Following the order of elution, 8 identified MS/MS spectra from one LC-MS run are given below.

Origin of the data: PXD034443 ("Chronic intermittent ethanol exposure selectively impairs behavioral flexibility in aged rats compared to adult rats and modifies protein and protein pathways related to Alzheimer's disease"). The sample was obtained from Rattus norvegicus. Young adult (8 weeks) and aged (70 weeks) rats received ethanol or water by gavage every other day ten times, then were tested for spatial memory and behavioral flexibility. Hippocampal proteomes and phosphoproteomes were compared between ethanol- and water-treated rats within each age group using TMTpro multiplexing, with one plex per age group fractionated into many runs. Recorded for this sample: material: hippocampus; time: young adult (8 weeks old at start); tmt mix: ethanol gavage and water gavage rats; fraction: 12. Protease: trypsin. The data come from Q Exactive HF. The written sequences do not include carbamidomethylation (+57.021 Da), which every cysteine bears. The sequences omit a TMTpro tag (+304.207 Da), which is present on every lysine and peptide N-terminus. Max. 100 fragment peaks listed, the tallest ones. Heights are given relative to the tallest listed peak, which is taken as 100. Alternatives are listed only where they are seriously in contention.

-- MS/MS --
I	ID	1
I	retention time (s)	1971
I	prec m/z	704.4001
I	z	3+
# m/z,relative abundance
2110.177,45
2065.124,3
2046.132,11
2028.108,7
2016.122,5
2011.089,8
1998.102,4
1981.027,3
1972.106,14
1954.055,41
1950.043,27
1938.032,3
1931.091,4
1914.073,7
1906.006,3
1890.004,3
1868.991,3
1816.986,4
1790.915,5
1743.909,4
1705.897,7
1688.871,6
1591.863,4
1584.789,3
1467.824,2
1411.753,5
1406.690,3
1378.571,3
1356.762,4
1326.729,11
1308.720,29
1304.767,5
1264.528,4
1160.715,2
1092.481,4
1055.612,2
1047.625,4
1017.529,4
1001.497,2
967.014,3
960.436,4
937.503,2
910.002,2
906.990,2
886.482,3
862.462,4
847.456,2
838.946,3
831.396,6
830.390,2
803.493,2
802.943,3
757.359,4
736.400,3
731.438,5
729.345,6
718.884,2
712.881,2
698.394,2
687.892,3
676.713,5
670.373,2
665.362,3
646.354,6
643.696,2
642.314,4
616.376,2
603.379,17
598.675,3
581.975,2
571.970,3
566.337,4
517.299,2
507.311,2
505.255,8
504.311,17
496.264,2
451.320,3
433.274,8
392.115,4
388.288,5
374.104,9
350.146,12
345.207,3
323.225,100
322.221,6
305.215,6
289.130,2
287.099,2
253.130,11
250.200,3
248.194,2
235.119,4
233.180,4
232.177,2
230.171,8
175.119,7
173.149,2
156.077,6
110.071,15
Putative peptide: TTHYGSLPQKSQR (prob. 90%)
Fragment ions: 175.119: y1, 1047.625: y6, 1160.715: y7, 1304.767: y9, 1467.824: y10, 802.943: y11^2+, 507.311: b2, 616.376: a3, 698.394: parent-H2O^3+, 110.071: Imm-H, 305.215: whole tag
Probably co-isolated: QAVQNGDMETSHGICR (3+, m/z 703.00): 504.311: b2, 505.255: y4, 603.379: b3, 642.314: y5, 729.345: y6, 731.438: b4, 830.390: y7, 1017.529: b7

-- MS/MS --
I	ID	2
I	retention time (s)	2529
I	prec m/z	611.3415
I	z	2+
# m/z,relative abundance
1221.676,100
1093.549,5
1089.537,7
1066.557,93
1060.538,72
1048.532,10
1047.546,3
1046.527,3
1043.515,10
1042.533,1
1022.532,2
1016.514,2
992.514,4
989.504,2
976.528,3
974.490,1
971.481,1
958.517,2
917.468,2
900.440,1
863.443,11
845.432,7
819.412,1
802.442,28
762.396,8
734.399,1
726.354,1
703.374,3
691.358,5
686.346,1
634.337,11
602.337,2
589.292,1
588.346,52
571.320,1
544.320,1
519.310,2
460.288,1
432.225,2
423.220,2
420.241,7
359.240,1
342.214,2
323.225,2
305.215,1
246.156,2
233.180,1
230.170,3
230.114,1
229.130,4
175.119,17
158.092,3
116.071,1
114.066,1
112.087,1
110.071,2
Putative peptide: DVDGATLAR (prob. 99%)
Fragment ions: 175.119: y1, 246.156: y2, 359.240: y3, 460.288: y4, 588.346: y6, 703.374: y7, 802.442: y8, 420.241: b1, 519.310: b2, 634.337: b3, 691.358: b4, 762.396: b5, 863.443: b6, 976.528: b7, 158.092: y1-NH3, 229.130: y2-NH3, 342.214: y3-NH3, 571.320: y6-NH3, 686.346: y7-NH3, 845.432: b6-H2O, 958.517: b7-H2O, 734.399: a5, 602.337: parent-H2O^2+, 1221.676: parent, 230.114: int. GAT, 112.087: Imm-R-NH3, 305.215: whole tag

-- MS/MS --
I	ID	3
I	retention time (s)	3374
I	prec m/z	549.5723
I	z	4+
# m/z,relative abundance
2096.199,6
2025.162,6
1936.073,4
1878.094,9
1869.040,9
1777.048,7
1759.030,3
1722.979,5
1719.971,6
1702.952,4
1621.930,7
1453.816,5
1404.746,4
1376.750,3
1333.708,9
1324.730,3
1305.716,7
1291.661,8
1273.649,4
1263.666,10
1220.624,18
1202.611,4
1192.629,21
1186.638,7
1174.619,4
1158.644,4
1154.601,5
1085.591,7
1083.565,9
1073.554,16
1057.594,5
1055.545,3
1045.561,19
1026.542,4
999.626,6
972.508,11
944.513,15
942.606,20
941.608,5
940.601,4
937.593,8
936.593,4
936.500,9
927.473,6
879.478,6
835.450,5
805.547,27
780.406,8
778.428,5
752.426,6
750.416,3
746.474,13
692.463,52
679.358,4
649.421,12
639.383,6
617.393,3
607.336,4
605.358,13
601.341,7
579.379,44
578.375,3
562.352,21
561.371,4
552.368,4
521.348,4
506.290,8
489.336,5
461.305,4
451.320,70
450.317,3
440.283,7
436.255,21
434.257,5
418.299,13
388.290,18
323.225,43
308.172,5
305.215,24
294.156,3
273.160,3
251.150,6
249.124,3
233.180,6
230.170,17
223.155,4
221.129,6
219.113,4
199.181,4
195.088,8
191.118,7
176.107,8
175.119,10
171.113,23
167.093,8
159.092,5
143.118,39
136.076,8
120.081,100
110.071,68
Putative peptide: VAFTGSTEVGHLIQK (prob. 90%)
Fragment ions: 451.320: y1, 579.379: y2, 692.463: y3, 805.547: y4, 942.606: y5, 999.626: y6, 561.371: y2-H2O, 562.352: y2-NH3, 1702.952: y13-H2O, 294.156: int. VGH, 308.172: int. GHL, 110.071: Imm-H, 120.081: Imm-F, 305.215: whole tag

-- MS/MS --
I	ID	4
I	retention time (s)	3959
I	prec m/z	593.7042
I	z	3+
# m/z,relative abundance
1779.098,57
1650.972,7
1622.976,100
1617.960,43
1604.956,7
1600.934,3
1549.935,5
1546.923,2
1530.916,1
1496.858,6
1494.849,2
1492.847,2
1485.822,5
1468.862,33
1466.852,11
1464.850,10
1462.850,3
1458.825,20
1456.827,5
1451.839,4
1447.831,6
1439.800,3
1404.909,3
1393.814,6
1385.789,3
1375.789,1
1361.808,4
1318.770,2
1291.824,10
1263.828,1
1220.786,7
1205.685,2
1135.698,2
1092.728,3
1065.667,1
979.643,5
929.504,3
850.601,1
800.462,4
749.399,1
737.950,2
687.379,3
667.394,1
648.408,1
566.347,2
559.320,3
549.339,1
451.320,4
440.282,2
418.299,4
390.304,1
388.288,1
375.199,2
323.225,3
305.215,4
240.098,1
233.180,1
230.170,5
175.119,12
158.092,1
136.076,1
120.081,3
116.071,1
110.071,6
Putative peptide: LKELQAIAER (prob. 99%)
Fragment ions: 175.119: y1, 375.199: y3, 559.320: y5, 687.379: y6, 800.462: y7, 929.504: y8, 1361.808: y9, 418.299: b1, 850.601: b2, 979.643: b3, 1092.728: b4, 1220.786: b5, 1291.824: b6, 1404.909: b7, 158.092: y1-NH3, 390.304: a1, 1263.828: a6, 1779.098: parent, 305.215: whole tag

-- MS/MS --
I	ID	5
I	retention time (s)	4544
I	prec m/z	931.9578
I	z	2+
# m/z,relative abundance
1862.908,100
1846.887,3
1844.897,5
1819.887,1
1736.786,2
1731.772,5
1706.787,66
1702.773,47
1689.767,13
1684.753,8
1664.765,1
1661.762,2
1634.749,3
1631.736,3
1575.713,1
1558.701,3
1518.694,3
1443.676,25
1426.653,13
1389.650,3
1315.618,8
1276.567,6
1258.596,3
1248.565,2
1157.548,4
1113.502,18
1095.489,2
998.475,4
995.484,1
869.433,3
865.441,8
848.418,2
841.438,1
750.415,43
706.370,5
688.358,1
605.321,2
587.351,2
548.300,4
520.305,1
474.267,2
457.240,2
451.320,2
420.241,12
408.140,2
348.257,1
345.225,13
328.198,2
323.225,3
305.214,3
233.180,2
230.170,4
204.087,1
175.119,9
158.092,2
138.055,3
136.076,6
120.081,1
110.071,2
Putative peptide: DQGTYEDYLEGLR (prob. 99%)
Fragment ions: 175.119: y1, 345.225: y3, 474.267: y4, 587.351: y5, 750.415: y6, 865.441: y7, 1157.548: y9, 1258.596: y10, 1315.618: y11, 1443.676: y12, 420.241: b1, 548.300: b2, 605.321: b3, 706.370: b4, 869.433: b5, 998.475: b6, 1113.502: b7, 1276.567: b8, 1389.650: b9, 1518.694: b10, 1575.713: b11, 158.092: y1-NH3, 328.198: y3-NH3, 457.240: y4-NH3, 848.418: y7-NH3, 1426.653: y12-NH3, 688.358: b4-H2O, 1095.489: b7-H2O, 1558.701: b11-NH3, 520.305: a2, 841.438: a5, 1248.565: a8, 1862.908: parent, 408.140: int. YED, 136.076: Imm-Y, 305.214: whole tag

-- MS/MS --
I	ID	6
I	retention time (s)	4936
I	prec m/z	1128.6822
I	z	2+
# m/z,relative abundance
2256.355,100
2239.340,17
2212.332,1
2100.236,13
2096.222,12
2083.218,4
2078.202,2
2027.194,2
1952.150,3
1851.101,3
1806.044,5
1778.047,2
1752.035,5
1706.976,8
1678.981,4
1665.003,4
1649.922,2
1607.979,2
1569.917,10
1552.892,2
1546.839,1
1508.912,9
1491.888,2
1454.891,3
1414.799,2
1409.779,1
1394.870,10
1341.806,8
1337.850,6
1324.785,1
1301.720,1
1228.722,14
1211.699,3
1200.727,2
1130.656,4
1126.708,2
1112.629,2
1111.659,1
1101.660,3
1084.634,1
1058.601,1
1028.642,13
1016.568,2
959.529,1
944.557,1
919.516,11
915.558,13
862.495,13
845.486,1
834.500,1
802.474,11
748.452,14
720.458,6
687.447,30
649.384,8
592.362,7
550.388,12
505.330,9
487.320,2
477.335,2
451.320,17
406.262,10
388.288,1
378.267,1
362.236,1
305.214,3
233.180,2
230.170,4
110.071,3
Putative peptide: TVSGVNGPLVILDHVK (prob. 99%)
Fragment ions: 451.320: y1, 550.388: y2, 687.447: y3, 802.474: y4, 915.558: y5, 1028.642: y6, 1337.850: y9, 1394.870: y10, 1508.912: y11, 1607.979: y12, 1665.003: y13, 1752.035: y14, 1851.101: y15, 406.262: b1, 505.330: b2, 592.362: b3, 649.384: b4, 748.452: b5, 862.495: b6, 919.516: b7, 1016.568: b8, 1228.722: b10, 1341.806: b11, 1454.891: b12, 1569.917: b13, 1706.976: b14, 1806.044: b15, 1491.888: y11-NH3, 487.320: b2-H2O, 1112.629: b9-NH3, 1211.699: b10-NH3, 1324.785: b11-NH3, 1552.892: b13-NH3, 845.486: b14-NH3^2+, 378.267: a1, 477.335: a2, 720.458: a5, 834.500: a6, 1200.727: a10, 1678.981: a14, 1778.047: a15, 2256.355: parent, 110.071: Imm-H, 305.214: whole tag

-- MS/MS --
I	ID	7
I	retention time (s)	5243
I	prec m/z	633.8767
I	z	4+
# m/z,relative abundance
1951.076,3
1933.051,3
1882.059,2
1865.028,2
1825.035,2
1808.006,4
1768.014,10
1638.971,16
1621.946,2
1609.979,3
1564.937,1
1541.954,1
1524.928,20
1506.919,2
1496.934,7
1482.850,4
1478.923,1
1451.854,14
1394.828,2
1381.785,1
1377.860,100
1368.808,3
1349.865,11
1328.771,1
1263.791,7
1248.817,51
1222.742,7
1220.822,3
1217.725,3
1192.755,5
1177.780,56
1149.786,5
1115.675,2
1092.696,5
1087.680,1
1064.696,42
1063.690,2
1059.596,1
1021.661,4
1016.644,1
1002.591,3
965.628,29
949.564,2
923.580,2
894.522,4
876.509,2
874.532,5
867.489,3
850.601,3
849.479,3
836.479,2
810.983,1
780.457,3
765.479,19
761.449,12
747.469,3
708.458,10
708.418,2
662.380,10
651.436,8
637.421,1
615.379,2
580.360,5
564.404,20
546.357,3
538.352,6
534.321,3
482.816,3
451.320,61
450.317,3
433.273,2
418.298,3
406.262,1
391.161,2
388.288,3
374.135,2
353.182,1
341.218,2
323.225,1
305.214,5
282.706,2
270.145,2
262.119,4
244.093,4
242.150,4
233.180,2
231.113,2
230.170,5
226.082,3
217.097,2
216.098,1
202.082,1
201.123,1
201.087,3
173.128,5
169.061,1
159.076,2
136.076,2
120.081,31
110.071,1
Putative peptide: IKDVLAEFNEGGSLK (prob. 99%)
Fragment ions: 451.320: y1, 564.404: y2, 282.706: y2^2+, 651.436: y3, 708.458: y4, 765.479: y5, 894.522: y6, 418.298: b1, 850.601: b2, 965.628: b3, 1064.696: b4, 1177.780: b5, 1248.817: b6, 1377.860: b7, 1524.928: b8, 1638.971: b9, 1768.014: b10, 1825.035: b11, 1882.059: b12, 747.469: y5-H2O, 876.509: y6-H2O, 1506.919: b8-H2O, 1621.946: b9-NH3, 810.983: b9-H2O^2+, 1808.006: b11-NH3, 1865.028: b12-NH3, 1951.076: b13-H2O, 1149.786: a5, 1220.822: a6, 1349.865: a7, 1496.934: a8, 173.128: int. SL-CO, 201.087: int. AE, 201.123: int. SL, 202.082: int. GGS, 216.098: int. NE-CO, 226.082: int. NE-H2O, 244.093: int. NE, 262.119: int. FN, 391.161: int. EFN, 120.081: Imm-F, 305.214: whole tag

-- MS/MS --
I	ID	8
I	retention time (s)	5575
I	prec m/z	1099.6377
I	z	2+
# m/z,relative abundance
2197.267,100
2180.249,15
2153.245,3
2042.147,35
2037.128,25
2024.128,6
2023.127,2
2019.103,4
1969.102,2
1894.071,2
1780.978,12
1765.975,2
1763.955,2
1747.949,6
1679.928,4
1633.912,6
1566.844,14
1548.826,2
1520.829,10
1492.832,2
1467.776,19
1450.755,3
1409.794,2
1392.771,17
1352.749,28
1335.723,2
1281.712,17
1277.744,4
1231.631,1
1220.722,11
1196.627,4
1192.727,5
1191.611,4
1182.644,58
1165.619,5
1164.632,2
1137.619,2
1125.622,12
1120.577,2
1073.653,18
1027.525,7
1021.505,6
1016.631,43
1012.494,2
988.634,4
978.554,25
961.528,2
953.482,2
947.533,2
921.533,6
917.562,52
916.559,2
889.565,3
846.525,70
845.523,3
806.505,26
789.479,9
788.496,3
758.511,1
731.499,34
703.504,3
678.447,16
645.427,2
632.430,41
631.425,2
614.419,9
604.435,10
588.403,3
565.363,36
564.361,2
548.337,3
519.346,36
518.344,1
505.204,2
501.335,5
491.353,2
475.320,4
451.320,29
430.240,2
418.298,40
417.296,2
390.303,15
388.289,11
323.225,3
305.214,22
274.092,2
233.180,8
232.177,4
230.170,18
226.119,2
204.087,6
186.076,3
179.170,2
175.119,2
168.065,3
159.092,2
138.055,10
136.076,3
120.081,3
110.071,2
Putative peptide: LTIVDAVGFGDQINK (prob. 99%)
Fragment ions: 451.320: y1, 565.363: y2, 678.447: y3, 806.505: y4, 921.533: y5, 978.554: y6, 1125.622: y7, 1182.644: y8, 1281.712: y9, 1352.749: y10, 1467.776: y11, 1566.844: y12, 1679.928: y13, 1780.978: y14, 418.298: b1, 519.346: b2, 632.430: b3, 731.499: b4, 846.525: b5, 917.562: b6, 1016.631: b7, 1073.653: b8, 1220.722: b9, 1277.744: b10, 1392.771: b11, 1520.829: b12, 1633.912: b13, 1747.949: b14, 548.337: y2-NH3, 788.496: y4-H2O, 789.479: y4-NH3, 961.528: y6-NH3, 1164.632: y8-H2O, 1165.619: y8-NH3, 1335.723: y10-NH3, 1450.755: y11-NH3, 1548.826: y12-H2O, 1763.955: y14-NH3, 501.335: b2-H2O, 614.419: b3-H2O, 390.303: a1, 491.353: a2, 604.435: a3, 703.504: a4, 889.565: a6, 988.634: a7, 1192.727: a9, 1492.832: a12, 120.081: Imm-F, 305.214: whole tag